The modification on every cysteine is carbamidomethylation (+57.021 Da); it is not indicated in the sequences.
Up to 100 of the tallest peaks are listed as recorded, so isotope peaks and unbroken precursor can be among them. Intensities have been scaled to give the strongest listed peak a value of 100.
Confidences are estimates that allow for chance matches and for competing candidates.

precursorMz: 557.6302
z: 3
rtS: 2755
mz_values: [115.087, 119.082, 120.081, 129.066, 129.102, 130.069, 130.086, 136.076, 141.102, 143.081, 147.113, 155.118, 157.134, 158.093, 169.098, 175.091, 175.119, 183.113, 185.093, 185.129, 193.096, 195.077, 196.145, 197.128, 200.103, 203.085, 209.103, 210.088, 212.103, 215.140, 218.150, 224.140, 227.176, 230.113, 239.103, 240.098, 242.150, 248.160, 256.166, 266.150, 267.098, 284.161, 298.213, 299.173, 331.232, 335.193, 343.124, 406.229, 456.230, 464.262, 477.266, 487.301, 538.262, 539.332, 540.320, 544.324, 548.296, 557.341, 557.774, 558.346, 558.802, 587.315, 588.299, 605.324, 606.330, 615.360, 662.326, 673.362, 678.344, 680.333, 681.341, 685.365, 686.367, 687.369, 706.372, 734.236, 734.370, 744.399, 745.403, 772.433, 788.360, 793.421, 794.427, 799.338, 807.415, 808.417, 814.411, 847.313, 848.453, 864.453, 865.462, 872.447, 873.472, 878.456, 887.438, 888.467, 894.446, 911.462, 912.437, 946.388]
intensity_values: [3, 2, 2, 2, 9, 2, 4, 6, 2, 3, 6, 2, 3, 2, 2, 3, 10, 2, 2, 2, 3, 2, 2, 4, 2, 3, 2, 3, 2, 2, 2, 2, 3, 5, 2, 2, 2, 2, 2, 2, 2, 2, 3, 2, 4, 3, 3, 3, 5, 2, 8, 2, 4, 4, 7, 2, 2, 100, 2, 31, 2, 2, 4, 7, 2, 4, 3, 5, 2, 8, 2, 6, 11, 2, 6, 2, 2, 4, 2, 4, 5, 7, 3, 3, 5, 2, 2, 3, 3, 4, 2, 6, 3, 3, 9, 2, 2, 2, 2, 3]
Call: AALAHSEIATTQAASTK
Chance of being right: 99%
Could also be: none
Modifications: none | Formula: C70H119N21O26 | Theoretical neutral mass: 1669.8635 Da | Precursor mass error: +3.1 ppm | Backbone bonds with an ion: 13 of 16 | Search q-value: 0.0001 | Protein match: Plectin (Plec, Q9QXS1) | Taxon: Mus musculus | Neutral mass: 1669.869 Da | Order not shown by the fragments: A4-H5, S6-E7
Matched peaks: 147.113 -> y(1); 248.160 -> y(2); 335.193 -> y(3); 406.229 -> y(4); 477.266 -> y(5); 605.324 -> y(6); 706.372 -> y(7); 807.415 -> y(8); 878.456 -> y(9); 143.081 -> b(2); 256.166 -> b(3); 464.262 -> b(5); 680.333 -> b(7); 793.421 -> b(8); 864.453 -> b(9); 129.102 -> y(1)-H2O; 130.086 -> y(1)-NH3; 587.315 -> y(6)-H2O; 588.299 -> y(6)-NH3; 662.326 -> b(7)-H2O; 115.087 -> a(2); 212.103 -> int(AAS-H2O); 230.113 -> int(AAS); 606.330 -> y(6) M+1; 681.341 -> b(7) M+1; 794.427 -> b(8) M+1; 808.417 -> y(8) M+1; 865.462 -> b(9) M+1

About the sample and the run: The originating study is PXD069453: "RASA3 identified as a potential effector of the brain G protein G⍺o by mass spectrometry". The biological material was derived from Mus musculus. The sample: material: whole brain lysate immunoprecipitate; treatment: control IgG IP; extract: gel plug in-gel tryptic digest. Proteolytic enzyme: trypsin. The peptides were measured on Q Exactive Plus.